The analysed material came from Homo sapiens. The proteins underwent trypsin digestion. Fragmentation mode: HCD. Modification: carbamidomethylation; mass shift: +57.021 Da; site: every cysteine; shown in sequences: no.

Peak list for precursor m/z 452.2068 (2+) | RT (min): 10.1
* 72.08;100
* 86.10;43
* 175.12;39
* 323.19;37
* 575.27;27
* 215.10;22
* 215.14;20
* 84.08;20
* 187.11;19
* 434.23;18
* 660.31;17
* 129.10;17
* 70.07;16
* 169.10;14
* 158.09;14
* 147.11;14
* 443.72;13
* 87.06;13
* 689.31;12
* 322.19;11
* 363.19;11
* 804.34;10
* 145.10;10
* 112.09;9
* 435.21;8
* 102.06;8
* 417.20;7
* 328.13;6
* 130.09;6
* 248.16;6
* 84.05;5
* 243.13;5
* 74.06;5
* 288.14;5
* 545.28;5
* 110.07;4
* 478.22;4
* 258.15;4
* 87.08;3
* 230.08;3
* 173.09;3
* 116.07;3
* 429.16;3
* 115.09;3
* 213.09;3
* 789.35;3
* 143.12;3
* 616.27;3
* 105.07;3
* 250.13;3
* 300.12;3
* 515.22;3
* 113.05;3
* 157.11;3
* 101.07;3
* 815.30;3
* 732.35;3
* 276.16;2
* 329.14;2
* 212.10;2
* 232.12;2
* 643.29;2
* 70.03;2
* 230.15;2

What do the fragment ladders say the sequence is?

With a charge of 2+, the precursor at m/z 452.2068 amounts to 902.399 Da as a neutral molecule.

y ions: C-terminus first, starting mass water plus a proton (19.018):
y1 147.11: +128.09 = K
y2 276.16: +129.05 = E
y3 363.19: +87.03 = S
y4 478.22: +115.03 = D
y5 575.27: +97.05 = P
y6 689.31: +114.04 = N
y7 804.34: +115.03 = D
From the final y ion to the whole peptide (MH+): 99.07 = V

b ladder, read from the N-terminal end, beginning with a proton (1.007):
b2 215.10: +214.09 = a gap, perhaps D + V
b3 329.14: +114.04 = N

The peptide in the match is VDNPDSEK, at 902.398 Da by calculation.

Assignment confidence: high
Assignments: 70.07 is imm P; 72.08 is imm V; 84.05 is imm E-H2O; 84.08 is imm K-NH3; 87.06 is imm N; 102.06 is imm E; 129.10 is y1-H2O; 130.09 is y1-NH3; 147.11 is y1; 187.11 is a2; 215.10 is b2; 258.15 is y2-H2O; 276.16 is y2; 288.14 is y5++; 300.12 is int PDS; 329.14 is b3; 363.19 is y3; 429.16 is int PDSE; 478.22 is y4; 575.27 is y5; 689.31 is y6; 804.34 is y7